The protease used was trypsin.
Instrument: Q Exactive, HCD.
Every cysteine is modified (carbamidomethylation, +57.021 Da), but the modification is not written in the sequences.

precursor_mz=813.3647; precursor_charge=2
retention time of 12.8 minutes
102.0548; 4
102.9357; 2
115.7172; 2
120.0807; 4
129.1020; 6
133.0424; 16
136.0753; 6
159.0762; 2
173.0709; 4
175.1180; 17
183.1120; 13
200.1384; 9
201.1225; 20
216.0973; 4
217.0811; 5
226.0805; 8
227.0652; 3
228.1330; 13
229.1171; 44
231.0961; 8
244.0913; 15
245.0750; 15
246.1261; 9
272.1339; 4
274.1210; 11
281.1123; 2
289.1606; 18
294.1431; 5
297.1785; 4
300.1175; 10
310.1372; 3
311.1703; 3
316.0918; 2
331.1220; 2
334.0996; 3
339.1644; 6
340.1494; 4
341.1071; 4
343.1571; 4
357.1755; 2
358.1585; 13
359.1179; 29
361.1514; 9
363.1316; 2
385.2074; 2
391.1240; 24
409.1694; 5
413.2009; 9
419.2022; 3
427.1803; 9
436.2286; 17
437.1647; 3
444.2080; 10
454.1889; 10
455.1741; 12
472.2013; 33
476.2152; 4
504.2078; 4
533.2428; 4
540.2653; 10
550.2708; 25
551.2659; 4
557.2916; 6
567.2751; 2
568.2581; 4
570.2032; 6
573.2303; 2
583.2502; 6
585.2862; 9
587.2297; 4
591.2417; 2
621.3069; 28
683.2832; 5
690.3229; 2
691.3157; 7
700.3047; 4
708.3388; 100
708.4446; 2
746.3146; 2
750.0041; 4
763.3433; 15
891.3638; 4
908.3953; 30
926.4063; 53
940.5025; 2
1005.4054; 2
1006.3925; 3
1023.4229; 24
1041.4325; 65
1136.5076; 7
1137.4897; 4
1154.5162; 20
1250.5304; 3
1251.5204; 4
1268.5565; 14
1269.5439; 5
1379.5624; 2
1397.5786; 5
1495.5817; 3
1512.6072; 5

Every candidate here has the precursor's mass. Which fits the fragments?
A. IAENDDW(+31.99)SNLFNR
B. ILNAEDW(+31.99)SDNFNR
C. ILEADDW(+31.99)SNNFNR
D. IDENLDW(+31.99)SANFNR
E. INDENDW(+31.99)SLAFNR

D fits best. b and y ions matched in the spectrum: 4 for A, 5 for B, 5 for C, 16 for D and 9 for E.

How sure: fairly high, 90%
Interpreted peaks: 175.1180 = y1, 289.1606 = y2, 436.2286 = y3, 550.2708 = y4, 621.3069 = y5, 708.3388 = y6, 926.4063 = y7, 1041.4325 = y8, 1154.5162 = y9, 1268.5565 = y10, 229.1171 = b2, 358.1585 = b3, 472.2013 = b4, 585.2862 = b5, 700.3047 = b6, 1005.4054 = b8, 272.1339 = y2-17, 419.2022 = y3-17, 533.2428 = y4-17, 690.3229 = y6-18, 691.3157 = y6-17, 908.3953 = y7-18, 1023.4229 = y8-18, 1136.5076 = y9-18, 1137.4897 = y9-17, 340.1494 = b3-18, 454.1889 = b4-18, 455.1741 = b4-17, 567.2751 = b5-18, 568.2581 = b5-17, 683.2832 = b6-17, 201.1225 = a2, 444.2080 = a4, 557.2916 = a5, 159.0762 = internal SA, 200.1384 = internal NL-28, 216.0973 = internal EN-28, 217.0811 = internal DE-28, 226.0805 = internal EN-18, 227.0652 = internal DE-18, 228.1330 = internal NL, 244.0913 = internal EN, 245.0750 = internal DE, 334.0996 = internal DW(+31.99), 339.1644 = internal ENL-18, 341.1071 = internal DEN-18, 343.1571 = internal NLD, 357.1755 = internal ENL, 359.1179 = internal DEN, 102.0548 = E immonium, 120.0807 = F immonium